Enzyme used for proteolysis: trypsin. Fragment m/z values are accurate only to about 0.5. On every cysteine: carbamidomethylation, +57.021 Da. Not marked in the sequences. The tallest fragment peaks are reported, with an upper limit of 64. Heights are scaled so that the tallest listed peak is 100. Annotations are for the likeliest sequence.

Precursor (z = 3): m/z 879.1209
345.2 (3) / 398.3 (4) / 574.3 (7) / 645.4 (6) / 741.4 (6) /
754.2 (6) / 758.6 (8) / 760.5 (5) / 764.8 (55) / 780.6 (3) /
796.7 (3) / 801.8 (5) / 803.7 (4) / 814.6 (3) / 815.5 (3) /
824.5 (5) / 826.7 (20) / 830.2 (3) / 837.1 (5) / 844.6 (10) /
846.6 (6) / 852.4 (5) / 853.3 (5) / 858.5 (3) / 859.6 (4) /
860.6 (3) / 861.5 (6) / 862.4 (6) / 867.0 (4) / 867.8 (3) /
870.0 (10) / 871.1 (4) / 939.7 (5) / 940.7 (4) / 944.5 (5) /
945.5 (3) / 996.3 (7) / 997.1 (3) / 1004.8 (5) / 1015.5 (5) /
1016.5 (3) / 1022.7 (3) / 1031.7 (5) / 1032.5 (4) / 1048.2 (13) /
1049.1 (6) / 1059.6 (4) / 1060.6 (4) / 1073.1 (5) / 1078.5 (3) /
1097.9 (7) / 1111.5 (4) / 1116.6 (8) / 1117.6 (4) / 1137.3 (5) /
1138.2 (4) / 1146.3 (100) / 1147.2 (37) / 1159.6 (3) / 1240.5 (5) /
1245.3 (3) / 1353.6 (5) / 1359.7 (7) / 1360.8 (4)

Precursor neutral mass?
That works out to 2634.341 Da: (m/z − 1.00728) × 3.

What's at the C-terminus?
That is lysine (K).

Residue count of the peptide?
Residue count: 26.

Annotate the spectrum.
ion	m/z
y6	574.3
y7	645.4
y8-NH3	741.4
b14 2+	760.5
y23 3+	764.8
y24 3+	826.7
b16 2+	846.6
b8-H2O	852.4
y10	944.5
y10 iso1	945.5
y20 2+	1004.8
y11	1015.5
y11 iso1	1016.5
b20 2+	1031.7
y21 2+	1048.2
y12	1116.6
y23 2+ or b23 2+	1146.3
b25 2+	1245.3

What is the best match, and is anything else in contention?
TGWPVSQNTIHGQITAADLAGDGVVK
Est. probability: 99%
Next best: n/a